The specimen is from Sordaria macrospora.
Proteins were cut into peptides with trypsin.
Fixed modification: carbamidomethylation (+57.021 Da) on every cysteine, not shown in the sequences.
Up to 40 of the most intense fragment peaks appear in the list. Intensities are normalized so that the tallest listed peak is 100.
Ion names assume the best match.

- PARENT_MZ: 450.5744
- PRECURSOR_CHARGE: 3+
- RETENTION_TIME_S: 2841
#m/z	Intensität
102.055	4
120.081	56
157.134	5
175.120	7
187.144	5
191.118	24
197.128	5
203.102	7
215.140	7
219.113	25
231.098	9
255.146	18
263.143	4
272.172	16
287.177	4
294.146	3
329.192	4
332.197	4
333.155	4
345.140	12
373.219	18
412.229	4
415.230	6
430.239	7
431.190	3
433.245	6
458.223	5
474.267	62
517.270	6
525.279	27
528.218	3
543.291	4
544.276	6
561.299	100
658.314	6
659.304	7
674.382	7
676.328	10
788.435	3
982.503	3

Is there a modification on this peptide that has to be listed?
No, none to report.

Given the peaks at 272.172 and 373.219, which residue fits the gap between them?
For a gap of 101.047, the match is threonine (T), with residue mass 101.048.

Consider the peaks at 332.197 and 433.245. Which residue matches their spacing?
That is a gap of 101.048, so it matches threonine (T) (residue mass 101.048).

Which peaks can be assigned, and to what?
102.055 is E immonium; 120.081 is F immonium; 175.120 is y1; 187.144 is int. IT-CO; 191.118 is a2; 197.128 is int. IT-H2O; 203.102 is int. TT; 215.140 is int. IT; 219.113 is b2; 231.098 is int. TE; 255.146 is y2-NH3; 272.172 is y2; 332.197 is b3; 345.140 is int. TEN; 373.219 is y3; 415.230 is b4-H2O; 433.245 is b4; 458.223 is int. ITEN; 474.267 is y4; 543.291 is y5-H2O; 544.276 is b5-H2O; 561.299 is y5; 658.314 is b6-H2O; 659.304 is b6-NH3; 674.382 is y6; 676.328 is b6

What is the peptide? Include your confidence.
{"FAITENLSTTPR": "secure"}

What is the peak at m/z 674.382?
That peak, m/z 674.382, is y6: the last 6 residues (LSTTPR), charge 1+.